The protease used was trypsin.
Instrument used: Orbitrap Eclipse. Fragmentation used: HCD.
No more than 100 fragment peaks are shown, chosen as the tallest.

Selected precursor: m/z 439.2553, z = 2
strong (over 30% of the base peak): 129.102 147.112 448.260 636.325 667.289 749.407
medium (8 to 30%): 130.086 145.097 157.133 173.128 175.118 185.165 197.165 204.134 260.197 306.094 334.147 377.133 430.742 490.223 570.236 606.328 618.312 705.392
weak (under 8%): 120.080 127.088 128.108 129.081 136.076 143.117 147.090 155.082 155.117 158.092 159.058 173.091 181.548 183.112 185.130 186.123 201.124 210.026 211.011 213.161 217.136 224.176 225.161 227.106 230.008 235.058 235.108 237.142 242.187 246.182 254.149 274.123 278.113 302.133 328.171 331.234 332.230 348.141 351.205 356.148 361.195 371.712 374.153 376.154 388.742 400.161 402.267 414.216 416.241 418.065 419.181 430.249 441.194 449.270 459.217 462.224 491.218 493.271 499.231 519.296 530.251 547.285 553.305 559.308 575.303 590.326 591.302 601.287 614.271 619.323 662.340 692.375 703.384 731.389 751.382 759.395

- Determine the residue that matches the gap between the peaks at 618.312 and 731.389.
  The match is leucine or isoleucine (L/I): gap 113.077, residue mass 113.084.

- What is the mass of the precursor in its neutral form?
  876.496 Da, obtained as 2 × (m/z − 1.00728).

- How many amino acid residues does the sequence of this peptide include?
  Its length is 8 residues.

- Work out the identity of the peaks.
  129.102: y1-H2O | 130.086: y1-NH3 | 147.112: y1 | 224.176: b2-H2O | 225.161: b2-NH3 | 242.187: b2 | 260.197: y2 | 274.123: MAA internal | 306.094: CMA internal | 328.171: b3-NH3 | 331.234: y3 | 348.141: LCM internal | 377.133: CMAA internal | 402.267: y4 | 419.181: LCMA internal | 430.249: precursor-H2O 2+ | 430.742: precursor-NH3 2+ | 530.251: b5-NH3 | 601.287: b6-NH3 | 618.312: b6 | 636.325: y6 | 731.389: b7 | 749.407: y7

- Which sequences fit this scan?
    KLCMAALK | firm

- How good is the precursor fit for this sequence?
  From the calculated m/z, 439.2535, an error of +4.0 ppm follows.

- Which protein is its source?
  Vitamin D-binding protein (GC, P02774), residues 120 to 127 (other genes whose proteins hold it: 1).